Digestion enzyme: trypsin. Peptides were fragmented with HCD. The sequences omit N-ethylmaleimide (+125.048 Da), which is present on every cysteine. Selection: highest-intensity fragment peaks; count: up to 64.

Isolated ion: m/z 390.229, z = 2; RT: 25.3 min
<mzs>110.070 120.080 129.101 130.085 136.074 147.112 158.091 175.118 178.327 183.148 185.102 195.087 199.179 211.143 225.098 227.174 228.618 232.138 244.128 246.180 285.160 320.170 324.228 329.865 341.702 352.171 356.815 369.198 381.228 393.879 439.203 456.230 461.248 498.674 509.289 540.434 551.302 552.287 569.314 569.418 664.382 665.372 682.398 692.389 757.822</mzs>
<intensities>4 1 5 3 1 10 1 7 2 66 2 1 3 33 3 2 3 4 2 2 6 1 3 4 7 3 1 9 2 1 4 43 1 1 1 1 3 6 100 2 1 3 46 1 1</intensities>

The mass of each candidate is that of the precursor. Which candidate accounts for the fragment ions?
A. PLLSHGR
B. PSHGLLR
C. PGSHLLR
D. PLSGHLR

Candidate A: PLLSHGR.

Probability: 99%
Annotated peaks:
569.314: y5+
183.148: a2+
682.398: y6+
456.230: y4+
211.143: b2+
369.198: y3+
341.702: y6++
175.118: y1+
285.160: y5++
552.287: y5-NH3+
232.138: y2+
110.070: imm. H
439.203: y4-NH3+
199.179: internal-LL-CO
551.302: y5-H2O+
352.171: y3-NH3+
324.228: b3+
225.098: internal-SH
665.372: y6-NH3+
228.618: y4++
227.174: internal-LL
664.382: y6-H2O+
158.091: y1-NH3+
195.087: internal-HG